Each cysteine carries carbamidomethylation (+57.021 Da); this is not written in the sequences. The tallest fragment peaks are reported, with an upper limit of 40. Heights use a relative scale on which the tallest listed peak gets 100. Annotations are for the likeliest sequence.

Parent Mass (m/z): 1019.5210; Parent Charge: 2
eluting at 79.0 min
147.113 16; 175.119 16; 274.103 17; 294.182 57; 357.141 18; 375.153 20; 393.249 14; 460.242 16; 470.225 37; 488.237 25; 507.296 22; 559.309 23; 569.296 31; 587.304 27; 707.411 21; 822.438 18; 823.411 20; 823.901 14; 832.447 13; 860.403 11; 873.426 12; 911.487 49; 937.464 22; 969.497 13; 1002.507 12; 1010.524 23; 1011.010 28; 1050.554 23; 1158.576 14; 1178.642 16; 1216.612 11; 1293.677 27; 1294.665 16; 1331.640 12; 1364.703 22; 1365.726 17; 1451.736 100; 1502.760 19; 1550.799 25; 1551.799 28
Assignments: 147.113 y1 | 274.103 b3 | 294.182 y2 | 357.141 b4-H2O | 375.153 b4 | 393.249 y3 | 460.242 a5 | 470.225 b5-H2O | 488.237 b5 | 507.296 y4 | 559.309 a6 | 569.296 b6-H2O | 587.304 b6 | 707.411 y6 | 822.438 y7 | 823.411 b16^2 | 832.447 y15^2 | 860.403 b9 | 911.487 y17^2 | 937.464 y8 | 1010.524 p-H2O^2 | 1011.010 p-NH3^2 | 1050.554 y9 | 1178.642 y10 | 1216.612 b12 | 1293.677 y11 | 1331.640 b13 | 1364.703 y12 | 1451.736 y13 | 1550.799 y14 | 1551.799 y14+i
Peptide call: TDGTLVSADKIDDTVNVFK
Est. probability: 99%
Mods: none | Elemental formula: C88H144N22O33 | Calculated mass: 2037.0266 Da | Share of listed intensity explained: 85% | Backbone bonds with an ion: 16 of 18 | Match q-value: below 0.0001 | Observed mass: 2037.027 Da | Residues whose order the peaks leave open: T1-D2, T14-V15

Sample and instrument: The analysed material came from Methylocystis hydrogenophila. Digestion enzyme: trypsin. Which instrument? Q Exactive.